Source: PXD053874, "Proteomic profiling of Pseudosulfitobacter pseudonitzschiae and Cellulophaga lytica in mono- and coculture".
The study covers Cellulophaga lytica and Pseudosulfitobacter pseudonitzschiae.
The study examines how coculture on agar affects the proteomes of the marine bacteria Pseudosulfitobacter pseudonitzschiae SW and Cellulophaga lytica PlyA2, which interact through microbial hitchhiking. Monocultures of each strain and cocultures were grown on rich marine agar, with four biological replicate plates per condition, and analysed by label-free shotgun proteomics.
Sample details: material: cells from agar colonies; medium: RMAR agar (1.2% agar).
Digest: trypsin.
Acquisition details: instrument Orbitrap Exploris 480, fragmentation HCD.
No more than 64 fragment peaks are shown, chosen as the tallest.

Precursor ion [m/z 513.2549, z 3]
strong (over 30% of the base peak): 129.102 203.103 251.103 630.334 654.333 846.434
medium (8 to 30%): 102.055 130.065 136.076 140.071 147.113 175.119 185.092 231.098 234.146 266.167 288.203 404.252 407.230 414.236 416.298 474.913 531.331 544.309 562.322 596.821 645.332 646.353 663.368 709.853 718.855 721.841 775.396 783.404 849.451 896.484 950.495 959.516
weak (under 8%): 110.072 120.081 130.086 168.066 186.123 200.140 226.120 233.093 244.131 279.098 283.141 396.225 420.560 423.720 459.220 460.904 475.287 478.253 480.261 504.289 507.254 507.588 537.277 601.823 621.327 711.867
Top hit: TEDGGKTWTSAGLSK - firm, 99%
Error: +0.6 ppm | Matched intensity: 41% | Bonds covered: 11 of 14 | Protein: Glycosyl hydrolase BNR repeat-containing protein (Celly_1541, F0R9N3) | Position in protein: 125-139 | Taxon: Cellulophaga lytica | Observed mass: 1536.743 Da | Order not fixed by the main ion series: G4-K6, G12-L13
Peak labels: imm E (102.055) | y1-H2O+ (129.102) | y1-NH3+ (130.086) | y1+ (147.113) | a2+ (203.103) | b2+ (231.098) | y2+ (234.146) | y4+ (404.252) | y5+ (475.287) | precursor-H2O+++ (507.254) | precursor-H2O+++ M+1 (507.588) | y6-H2O+ (544.309) | y6+ (562.322) | y12++ (596.821) | y13-H2O++ (645.332) | y13++ (654.333) | y7+ (663.368) | y14-H2O++ (709.853) | y14++ (718.855) | y8+ (849.451) | y9+ (950.495)